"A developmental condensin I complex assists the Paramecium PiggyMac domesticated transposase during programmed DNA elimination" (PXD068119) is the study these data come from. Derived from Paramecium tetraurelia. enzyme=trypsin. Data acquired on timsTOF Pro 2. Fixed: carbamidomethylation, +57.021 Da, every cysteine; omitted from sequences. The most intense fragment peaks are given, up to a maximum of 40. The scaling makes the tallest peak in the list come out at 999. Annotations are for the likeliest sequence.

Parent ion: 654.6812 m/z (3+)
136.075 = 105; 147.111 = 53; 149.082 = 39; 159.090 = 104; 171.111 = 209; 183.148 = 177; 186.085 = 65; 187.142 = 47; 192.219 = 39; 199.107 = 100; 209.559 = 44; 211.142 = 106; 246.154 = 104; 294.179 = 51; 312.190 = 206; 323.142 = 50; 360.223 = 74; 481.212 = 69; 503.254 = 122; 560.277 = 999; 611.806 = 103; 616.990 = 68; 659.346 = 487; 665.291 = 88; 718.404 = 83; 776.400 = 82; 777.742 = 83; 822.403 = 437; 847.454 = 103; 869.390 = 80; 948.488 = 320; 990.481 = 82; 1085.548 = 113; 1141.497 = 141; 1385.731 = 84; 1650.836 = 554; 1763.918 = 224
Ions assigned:
m/z 147.111: y1
m/z 171.111: a2
m/z 199.107: b2
m/z 294.179: b3-H2O
m/z 312.190: b3
m/z 360.223: y4
m/z 611.806: y12 2+
m/z 718.404: y8
m/z 776.400: y15 2+
m/z 847.454: y9
m/z 948.488: y10
m/z 1085.548: y11
m/z 1650.836: y16
m/z 1763.918: y17
Call: TPIVTLDHHTETSVAGGVK [99%]
Mods: none
Calculated monoisotopic mass: 1961.0218 Da
Intensity explained: 39%
Bond coverage: 10 of 18
From protein: Chromosome undetermined scaffold_48, whole genome shotgun sequence (GSPATT00016207001, Q6PRD4)
Location: 279-297
Taxon: Paramecium tetraurelia
Measured neutral mass: 1961.022 Da
Order taken from the database: T1-P2, T5-D7, T12-A15, G16-V18
Another precursor seems to contribute: NAHSATTWSGQYVGGAEAR, 3+, precursor 654.97. Ions: b2 186.085, y2 246.154, b3 323.142, b5 481.212, y5 503.254, y6 560.277, y7 659.346, y8 822.403, b8 869.390, b11 1141.497